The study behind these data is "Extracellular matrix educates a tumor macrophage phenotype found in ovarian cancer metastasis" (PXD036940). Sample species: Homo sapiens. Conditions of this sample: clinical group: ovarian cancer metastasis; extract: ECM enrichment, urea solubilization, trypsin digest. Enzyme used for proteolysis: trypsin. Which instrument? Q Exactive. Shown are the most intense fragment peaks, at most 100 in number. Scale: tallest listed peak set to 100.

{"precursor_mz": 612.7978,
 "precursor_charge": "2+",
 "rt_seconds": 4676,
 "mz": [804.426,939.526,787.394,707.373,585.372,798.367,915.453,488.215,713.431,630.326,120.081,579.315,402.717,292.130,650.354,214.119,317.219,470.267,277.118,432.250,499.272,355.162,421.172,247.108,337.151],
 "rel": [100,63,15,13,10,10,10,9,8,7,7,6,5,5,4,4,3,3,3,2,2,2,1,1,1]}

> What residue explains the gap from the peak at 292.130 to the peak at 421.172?
Gap: 129.042 | Match: glutamate (E) | Residue mass: 129.043

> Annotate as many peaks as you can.
317.219 -> y3+ | 432.250 -> y4+ | 579.315 -> y5+ | 650.354 -> y6+ | 707.373 -> y7+ | 804.426 -> y8+ | 402.717 -> y8++ | 292.130 -> b3+ | 421.172 -> b4+ | 787.394 -> y8-NH3+ | 915.453 -> y9-H2O+ | 277.118 -> int. FE | 355.162 -> int. EPGA | 488.215 -> int. PGAFD | 120.081 -> immonium F

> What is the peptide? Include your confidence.
SGFEPGAFDGLK [very high, 99%]

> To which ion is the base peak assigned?
The annotation at m/z 804.426 is y8+, which stands for the last 8 residues (PGAFDGLK), charge 1+.